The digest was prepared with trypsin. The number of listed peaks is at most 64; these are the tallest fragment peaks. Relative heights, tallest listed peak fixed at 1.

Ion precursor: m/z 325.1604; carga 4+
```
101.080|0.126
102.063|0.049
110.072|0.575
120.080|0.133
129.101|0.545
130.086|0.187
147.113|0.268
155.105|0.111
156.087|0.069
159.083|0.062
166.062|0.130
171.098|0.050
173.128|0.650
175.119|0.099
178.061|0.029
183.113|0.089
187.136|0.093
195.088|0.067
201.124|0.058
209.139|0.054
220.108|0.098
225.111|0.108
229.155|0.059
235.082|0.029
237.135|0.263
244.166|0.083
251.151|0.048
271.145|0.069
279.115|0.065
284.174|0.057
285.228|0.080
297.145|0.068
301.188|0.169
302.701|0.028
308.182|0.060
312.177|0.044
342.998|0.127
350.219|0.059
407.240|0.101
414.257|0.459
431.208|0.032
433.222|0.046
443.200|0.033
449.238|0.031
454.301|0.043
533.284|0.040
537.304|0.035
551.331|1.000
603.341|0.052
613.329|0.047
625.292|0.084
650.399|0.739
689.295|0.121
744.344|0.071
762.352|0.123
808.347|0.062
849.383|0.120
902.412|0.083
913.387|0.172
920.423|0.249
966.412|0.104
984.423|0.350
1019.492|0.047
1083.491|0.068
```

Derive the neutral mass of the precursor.
1296.612 Da, calculated as (m/z − 1.00728) × 4.

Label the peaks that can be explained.
H immonium (110.072) | y1-NH3 (130.086) | y1 (147.113) | y2 (284.174) | y3 (431.208) | y5-CH4SO (625.292) | y5 (689.295) | y6-CH4SO (762.352) | y6-H2O (808.347) | y7-CH4SO (849.383) | y7 (913.387) | y8-CH4SO (920.423) | y8-H2O (966.412) | y8 (984.423) | y9-CH4SO (1019.492) | y9 (1083.491)

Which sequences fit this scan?
#1 LTVASHEEM(+15.99)HK (prob. 99%)

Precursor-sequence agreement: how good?
Calc. m/z 325.1606, error -0.6 ppm.

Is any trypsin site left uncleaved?
Missed cleavages: none.